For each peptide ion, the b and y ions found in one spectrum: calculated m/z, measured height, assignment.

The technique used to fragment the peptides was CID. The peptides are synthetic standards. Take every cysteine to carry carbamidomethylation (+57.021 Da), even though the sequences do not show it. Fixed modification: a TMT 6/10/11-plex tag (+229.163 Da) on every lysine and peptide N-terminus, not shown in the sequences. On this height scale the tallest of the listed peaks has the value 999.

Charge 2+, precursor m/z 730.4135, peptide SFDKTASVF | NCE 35
(1195.672,20) [b7]  (1143.625,60) [y8]  (1108.640,30) [b6]  (1037.603,30) [b5]  (996.556,60) [y7]
(936.555,20) [b4]  (881.529,689) [y6]  (647.874,769) [b8++]  (598.340,999) [b7++]  (579.298,889) [b3]
(554.824,340) [b6++]  (519.305,260) [b5++]  (468.781,130) [b4++]  (464.271,50) [b2]  (317.202,60) [b1]

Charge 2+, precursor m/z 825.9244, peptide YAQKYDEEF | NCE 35
(1258.615,70) [y8]  (1187.578,20) [y7]  (1059.520,40) [y6]  (949.587,10) [b4]  (743.385,370) [b8++]
(678.864,260) [b7++]  (614.342,999) [b6++]  (594.293,470) [y7++]  (592.329,60) [b3]  (556.829,50) [b5++]
(475.297,60) [b4++]  (464.271,30) [b2]  (393.234,50) [b1]

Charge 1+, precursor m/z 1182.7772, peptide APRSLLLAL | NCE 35
(1051.682,999) [b8]  (980.645,373) [b7]  (882.577,724) [y8]  (867.561,198) [b6]  (785.524,33) [y7]
(754.477,110) [b5]  (641.393,88) [b4]  (554.361,198) [b3]  (398.260,11) [b2]

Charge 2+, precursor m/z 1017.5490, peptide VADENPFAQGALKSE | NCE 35
(1705.859,130) [y14]  (1634.822,100) [y13]  (1519.795,450) [y12]  (1442.748,140) [b12]  (1390.753,270) [y11]
(1329.664,120) [b11]  (1276.710,799) [y10]  (1258.627,140) [b10]  (1201.605,330) [b9]  (1179.657,80) [y9]
(1073.547,270) [b8]  (1032.589,210) [y8]  (1002.509,170) [b7]  (961.552,340) [y7]  (944.022,310) [b14++]
(900.506,999) [b13++]  (855.441,90) [b6]  (853.433,30) [y14++]  (833.493,549) [y6]  (817.915,20) [y13++]
(776.472,100) [y5]  (760.401,30) [y12++]  (758.388,749) [b5]  (705.434,180) [y4]  (695.880,10) [y11++]
(644.345,330) [b4]  (638.859,40) [y10++]  (592.350,200) [y3]  (515.303,809) [b3]  (400.276,120) [b2]
(329.239,110) [b1]